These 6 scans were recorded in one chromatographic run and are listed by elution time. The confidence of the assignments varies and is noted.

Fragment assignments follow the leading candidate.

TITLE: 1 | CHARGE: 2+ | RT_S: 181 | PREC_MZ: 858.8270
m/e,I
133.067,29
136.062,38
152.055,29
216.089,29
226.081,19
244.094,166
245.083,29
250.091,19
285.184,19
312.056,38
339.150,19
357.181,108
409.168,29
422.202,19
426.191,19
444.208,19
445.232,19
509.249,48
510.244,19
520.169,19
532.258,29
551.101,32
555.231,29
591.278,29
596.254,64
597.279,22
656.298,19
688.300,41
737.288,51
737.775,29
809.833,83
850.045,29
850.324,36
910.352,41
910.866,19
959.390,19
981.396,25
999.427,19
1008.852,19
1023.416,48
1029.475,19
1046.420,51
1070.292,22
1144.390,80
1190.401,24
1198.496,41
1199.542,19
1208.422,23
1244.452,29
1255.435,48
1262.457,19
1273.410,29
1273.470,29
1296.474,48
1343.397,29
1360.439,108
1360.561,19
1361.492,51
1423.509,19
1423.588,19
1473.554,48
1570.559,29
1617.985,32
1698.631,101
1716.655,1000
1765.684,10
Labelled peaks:
- y3 +QM[Oxidation]K, 422.20
- y4 +S, 509.25
- y7 +S[Phospho]FS, 910.35
- y9 +SM[Oxidation], 1144.39
- y10 +E, 1273.47
- y12 +LS, 1473.55
- y12^2, 737.29
- b2 +DQ, 244.09
- b3 +L, 357.18
- b4 +S, 444.21
- b10, 1208.42
- b12 +SQ, 1423.51
- b13 +M[Oxidation], 1570.56
- y8-98, 959.39
- y9-98, 1046.42
- y10-18, 1255.44
- y12-98^2, 688.30
- b2-18, 226.08
- b4-18, 426.19
- b5-18, 555.23
- b9-98, 1023.42
- b10-18, 1190.40
- p-98^2, 809.83
- p-17^2, 850.32
- p, 1716.66
First choice: DQLSESM[Oxidation]S[Phospho]FSSQM[Oxidation]K
Confidence in the match: 75%
Close rivals: DQLSESM[Oxidation]SFS[Phospho]SQM[Oxidation]K [20%]
Same sequence; the site is what is uncertain.
Precursor neutral mass: 1715.639 Da

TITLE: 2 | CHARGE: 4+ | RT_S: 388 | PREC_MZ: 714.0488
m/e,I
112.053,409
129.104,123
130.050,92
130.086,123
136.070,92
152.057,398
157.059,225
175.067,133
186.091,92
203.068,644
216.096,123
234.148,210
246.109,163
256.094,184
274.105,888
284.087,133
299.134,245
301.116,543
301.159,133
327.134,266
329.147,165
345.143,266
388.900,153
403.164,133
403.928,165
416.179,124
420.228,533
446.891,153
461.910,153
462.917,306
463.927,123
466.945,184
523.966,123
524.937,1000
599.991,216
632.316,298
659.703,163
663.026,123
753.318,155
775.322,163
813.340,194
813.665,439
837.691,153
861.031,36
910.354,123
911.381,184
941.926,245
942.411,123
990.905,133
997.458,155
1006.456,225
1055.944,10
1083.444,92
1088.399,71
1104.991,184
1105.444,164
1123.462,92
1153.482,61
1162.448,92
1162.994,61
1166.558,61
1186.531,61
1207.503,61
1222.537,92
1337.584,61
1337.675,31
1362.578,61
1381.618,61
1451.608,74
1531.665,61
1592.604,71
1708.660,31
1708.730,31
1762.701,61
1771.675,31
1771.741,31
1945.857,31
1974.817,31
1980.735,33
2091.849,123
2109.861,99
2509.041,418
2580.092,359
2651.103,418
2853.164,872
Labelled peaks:
- y2 +SK, 234.15
- y3 +W, 420.23
- y5 +PD, 632.32
- y17^2, 990.91
- y18 +E, 2109.86
- y20^3 +DV, 775.32
- y21^3 +N, 813.34
- y22 +A, 2509.04
- y23 +A, 2580.09
- y24 +A, 2651.10
- b2 +SD, 203.07
- b3 +A, 274.11
- b4 +A, 345.14
- b5 +A, 416.18
- y1-18, 129.10
- y1-17, 130.09
- y12-18, 1451.61
- y17-98^2, 941.93
- y18-18, 2091.85
- y18-98^2, 1006.46
- y20-18^2, 1153.48
- b3-18, 256.09
- b4-18, 327.13
- a3, 246.11
- p, 2853.16
- internal-AND, 301.12
- internal-NDV, 329.15
First choice: SDAAANDVETSGEHNRPDTSS[Phospho]PDWSK
Confidence in the match: 30%
Close rivals: SDAAANDVETS[Phospho]GEHNRPDTSSPDWSK [25%]; SDAAANDVET[Phospho]SGEHNRPDTSSPDWSK [15%]; SDAAANDVETSGEHNRPDT[Phospho]SSPDWSK [10%]
Same sequence; the site is what is uncertain.
Precursor neutral mass: 2852.166 Da

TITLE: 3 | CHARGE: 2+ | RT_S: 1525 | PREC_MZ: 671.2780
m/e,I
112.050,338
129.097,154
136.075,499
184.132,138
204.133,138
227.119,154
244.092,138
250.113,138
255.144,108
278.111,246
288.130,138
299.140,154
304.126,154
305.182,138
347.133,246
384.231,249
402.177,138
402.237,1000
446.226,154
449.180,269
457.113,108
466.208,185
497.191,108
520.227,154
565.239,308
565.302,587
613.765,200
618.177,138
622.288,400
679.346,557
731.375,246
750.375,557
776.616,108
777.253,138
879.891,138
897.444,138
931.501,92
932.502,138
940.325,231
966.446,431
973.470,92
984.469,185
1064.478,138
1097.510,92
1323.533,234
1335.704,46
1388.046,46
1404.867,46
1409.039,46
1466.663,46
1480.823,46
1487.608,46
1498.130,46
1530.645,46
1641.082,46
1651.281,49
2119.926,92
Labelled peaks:
- y2 +GK, 204.13
- y3 +T, 305.18
- y4 +P, 402.24
- y5 +Y, 565.30
- y6 +N, 679.35
- y7 +A, 750.38
- y8 +F, 897.44
- b2 +YN, 278.11
- b6, 777.25
- b7 +Y, 940.33
- y4-18, 384.23
- b3-98, 347.13
- b5-98, 565.24
- p-98^2, 622.29
- immonium Y, 136.08
First choice: YNS[Phospho]FANYPTGK
Confidence in the match: 98%
Mods: phosphorylation on S3
Elemental formula: C58H81N14O21P
Intensity explained: 49%
Precursor neutral mass: 1340.541 Da

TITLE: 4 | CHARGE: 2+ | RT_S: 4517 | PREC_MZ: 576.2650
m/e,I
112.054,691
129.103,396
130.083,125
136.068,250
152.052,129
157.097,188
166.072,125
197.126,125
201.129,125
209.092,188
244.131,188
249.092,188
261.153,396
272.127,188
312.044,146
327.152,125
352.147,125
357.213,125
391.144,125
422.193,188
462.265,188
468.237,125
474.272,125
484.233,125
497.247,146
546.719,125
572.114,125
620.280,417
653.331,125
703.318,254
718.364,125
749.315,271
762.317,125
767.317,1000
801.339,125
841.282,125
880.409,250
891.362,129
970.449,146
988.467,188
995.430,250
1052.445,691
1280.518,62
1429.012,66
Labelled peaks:
- y2 +NK, 261.15
- y5 +TEE, 620.28
- y6 +M[Oxidation], 767.32
- y7 +I, 880.41
- y8 +D, 995.43
- y9 +G, 1052.45
- b2 +VG, 157.10
- b3 +D, 272.13
- b7, 762.32
- b8 +E, 891.36
- y1-17, 130.08
- y6-64, 703.32
- y6-18, 749.32
- a2, 129.10
- a3, 244.13
First choice: VGDIM[Oxidation]TEENK
Confidence in the match: 99%
Mods: oxidation on M5
Elemental formula: C46H78N12O20S
Intensity explained: 52%
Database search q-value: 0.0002
Precursor neutral mass: 1150.515 Da

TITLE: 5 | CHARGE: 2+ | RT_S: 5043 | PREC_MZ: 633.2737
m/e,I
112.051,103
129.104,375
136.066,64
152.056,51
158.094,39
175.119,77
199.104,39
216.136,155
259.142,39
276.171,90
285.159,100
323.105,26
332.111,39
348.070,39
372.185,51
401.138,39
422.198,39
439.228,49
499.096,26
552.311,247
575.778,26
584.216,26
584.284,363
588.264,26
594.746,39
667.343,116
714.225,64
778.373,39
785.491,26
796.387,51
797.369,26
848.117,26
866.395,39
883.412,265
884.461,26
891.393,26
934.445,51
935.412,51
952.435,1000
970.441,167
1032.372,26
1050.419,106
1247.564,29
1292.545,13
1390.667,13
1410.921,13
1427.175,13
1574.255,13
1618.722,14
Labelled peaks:
- y1 +R, 175.12
- y2 +T, 276.17
- y3 +Y, 439.23
- y4 +I, 552.31
- y5 +D, 667.34
- y6 +E, 796.39
- y7 +S, 883.41
- y8 +S[Phospho], 1050.42
- b2 +SK, 216.14
- b6, 714.23
- y1-17, 158.09
- y2-17, 259.14
- y3-17, 422.20
- y6-18, 778.37
- y7-17, 866.40
- y8-98, 952.44
- b3-98, 285.16
- b4-98, 372.19
- p-98^2, 584.28
- internal-SED, 332.11
First choice: SKS[Phospho]SEDIYTR
Confidence in the match: 98%
Mods: phosphorylation on S3
Elemental formula: C49H81N14O23P
Intensity explained: 68%
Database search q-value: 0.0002
Precursor neutral mass: 1264.533 Da

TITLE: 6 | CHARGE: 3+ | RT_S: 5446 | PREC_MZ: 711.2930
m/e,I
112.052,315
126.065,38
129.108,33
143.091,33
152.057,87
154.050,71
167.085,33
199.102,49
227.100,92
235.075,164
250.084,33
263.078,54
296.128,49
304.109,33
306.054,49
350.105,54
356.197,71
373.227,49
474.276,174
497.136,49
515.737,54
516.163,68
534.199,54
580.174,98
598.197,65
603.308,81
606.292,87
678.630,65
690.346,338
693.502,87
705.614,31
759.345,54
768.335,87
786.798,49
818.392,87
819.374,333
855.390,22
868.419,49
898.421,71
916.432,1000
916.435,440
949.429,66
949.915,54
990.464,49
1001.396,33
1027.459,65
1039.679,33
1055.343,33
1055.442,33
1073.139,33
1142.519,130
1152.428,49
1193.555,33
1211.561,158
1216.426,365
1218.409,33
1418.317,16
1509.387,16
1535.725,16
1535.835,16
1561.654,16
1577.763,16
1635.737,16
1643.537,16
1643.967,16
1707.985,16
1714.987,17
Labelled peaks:
- y3 +PTR, 373.23
- y4 +T, 474.28
- y5 +E, 603.31
- y6 +S, 690.35
- y7 +E, 819.37
- y8 +P, 916.44
- y10 +PE, 1142.52
- y14, 1635.74
- b2 +SM[Oxidation], 235.08
- b3 +D, 350.11
- b4 +M[Oxidation], 497.14
- b10, 1216.43
- y3-17, 356.20
- y8-18, 898.42
- y9-18, 1027.46
- y11-98, 1211.56
- y11-98^2, 606.29
- b5-18, 580.17
- b10-64, 1152.43
- p-98^3, 678.63
- p-17^3, 705.61
First choice: SM[Oxidation]DM[Oxidation]TPKS[Phospho]PEPESETPTR
Confidence in the match: 90%
Close rivals: SM[Oxidation]DM[Oxidation]T[Phospho]PKSPEPESETPTR [10%]
Same sequence; the site is what is uncertain.
Mods: oxidation on M2, oxidation on M4 and phosphorylation on S8
Elemental formula: C82H135N22O38PS2
Intensity explained: 47%
Precursor neutral mass: 2130.857 Da

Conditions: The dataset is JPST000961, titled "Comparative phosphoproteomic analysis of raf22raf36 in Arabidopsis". organism=Arabidopsis thaliana. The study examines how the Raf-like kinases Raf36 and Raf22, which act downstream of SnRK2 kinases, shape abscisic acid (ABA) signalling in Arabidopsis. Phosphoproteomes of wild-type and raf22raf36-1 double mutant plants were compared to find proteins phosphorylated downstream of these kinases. Digest: trypsin. The instrument in this experiment was TripleTOF 5600.